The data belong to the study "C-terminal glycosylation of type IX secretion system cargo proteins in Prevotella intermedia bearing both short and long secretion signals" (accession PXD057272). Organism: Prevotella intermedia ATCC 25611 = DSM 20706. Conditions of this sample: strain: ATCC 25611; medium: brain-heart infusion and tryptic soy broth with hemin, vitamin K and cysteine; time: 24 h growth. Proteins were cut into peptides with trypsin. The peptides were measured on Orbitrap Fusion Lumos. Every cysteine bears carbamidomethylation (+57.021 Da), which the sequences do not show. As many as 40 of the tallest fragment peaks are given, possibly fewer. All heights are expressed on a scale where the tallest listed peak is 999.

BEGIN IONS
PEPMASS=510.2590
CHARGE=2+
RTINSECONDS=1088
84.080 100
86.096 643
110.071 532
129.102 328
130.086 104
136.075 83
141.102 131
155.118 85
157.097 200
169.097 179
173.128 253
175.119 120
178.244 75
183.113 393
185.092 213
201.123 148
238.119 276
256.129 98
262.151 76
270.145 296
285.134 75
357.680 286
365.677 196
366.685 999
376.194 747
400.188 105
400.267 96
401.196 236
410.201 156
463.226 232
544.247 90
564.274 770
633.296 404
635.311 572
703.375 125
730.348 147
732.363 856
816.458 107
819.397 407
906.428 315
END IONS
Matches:
* LSSPATSNSR, probability 75%
Precursor neutral mass: 1018.503 Da
Assigned peaks: 175.12 [y1], 262.15 [y2], 376.19 [y3], 463.23 [y4], 564.27 [y5], 635.31 [y6], 732.36 [y7], 366.69 [y7++], 819.40 [y8], 410.20 [y8++], 906.43 [y9], 201.12 [b2], 357.68 [y7-H2O++], 401.20 [y8-H2O++], 183.11 [b2-H2O], 270.15 [b3-H2O], 173.13 [a2], 141.10 [internal PA-CO], 157.10 [internal SP-CO], 169.10 [internal PA], 185.09 [internal SP], 238.12 [internal SPA-H2O], 256.13 [internal SPA], 86.10 [immonium L/I]